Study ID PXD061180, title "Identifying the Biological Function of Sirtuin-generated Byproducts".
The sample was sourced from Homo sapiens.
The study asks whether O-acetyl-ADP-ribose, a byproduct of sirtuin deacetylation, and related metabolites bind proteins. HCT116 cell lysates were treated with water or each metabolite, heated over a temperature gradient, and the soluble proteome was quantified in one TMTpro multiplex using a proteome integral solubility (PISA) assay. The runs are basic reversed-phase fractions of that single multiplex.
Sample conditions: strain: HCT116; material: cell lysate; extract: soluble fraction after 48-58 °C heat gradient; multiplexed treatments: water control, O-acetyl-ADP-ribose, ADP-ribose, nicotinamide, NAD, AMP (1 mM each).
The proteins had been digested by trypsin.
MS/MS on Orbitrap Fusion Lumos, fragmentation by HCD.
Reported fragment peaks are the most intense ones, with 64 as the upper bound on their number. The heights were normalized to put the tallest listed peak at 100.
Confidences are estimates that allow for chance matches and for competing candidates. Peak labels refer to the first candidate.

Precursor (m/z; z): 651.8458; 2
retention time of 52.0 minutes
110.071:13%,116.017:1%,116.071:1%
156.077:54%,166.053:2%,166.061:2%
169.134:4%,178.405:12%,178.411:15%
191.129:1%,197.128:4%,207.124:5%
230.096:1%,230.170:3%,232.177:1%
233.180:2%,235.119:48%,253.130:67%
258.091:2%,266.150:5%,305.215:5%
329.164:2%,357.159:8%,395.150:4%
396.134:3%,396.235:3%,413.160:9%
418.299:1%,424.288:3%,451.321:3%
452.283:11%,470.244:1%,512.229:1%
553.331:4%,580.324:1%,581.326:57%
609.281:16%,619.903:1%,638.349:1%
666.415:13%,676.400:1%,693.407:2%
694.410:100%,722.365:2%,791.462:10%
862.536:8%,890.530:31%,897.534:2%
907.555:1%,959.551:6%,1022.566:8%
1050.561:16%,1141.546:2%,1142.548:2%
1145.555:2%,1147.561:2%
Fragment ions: 156.077 y1 +H, 253.130 y2 +P, 413.160 y3 +C(cam), 512.229 y4 +V, 609.281 y5 +P, 722.365 y6 +I, 452.283 b1 +(tmtpro)-F, 581.326 b2 +E, 694.410 b3 +I, 791.462 b4 +P, 890.530 b5 +V, 1050.561 b6 +C(cam), 235.119 y2-H2O, 395.150 y3-H2O, 676.400 b3-H2O, 424.288 a1, 553.331 a2, 666.415 a3, 862.536 a5, 1022.566 a6, 169.134 internal-PV-CO, 197.128 internal-PV, 230.096 internal-C(cam)P-CO, 258.091 internal-C(cam)P, 357.159 internal-PVC(cam), 470.244 internal-IPVC(cam), 110.071 immonium H, 305.215 intact tag
Candidate peptides:
1. (tmtpro)-FEIPVC(cam)PH | 99%
Formula: C54[13C]7H92N12[15N]2O15S | Mass error: +0.6 ppm | Share of listed intensity explained: 86% | Organism: Homo sapiens | Neutral mass: 1301.677 Da | Termini: one end was not made by the enzyme | Order not fixed by the main ion series: none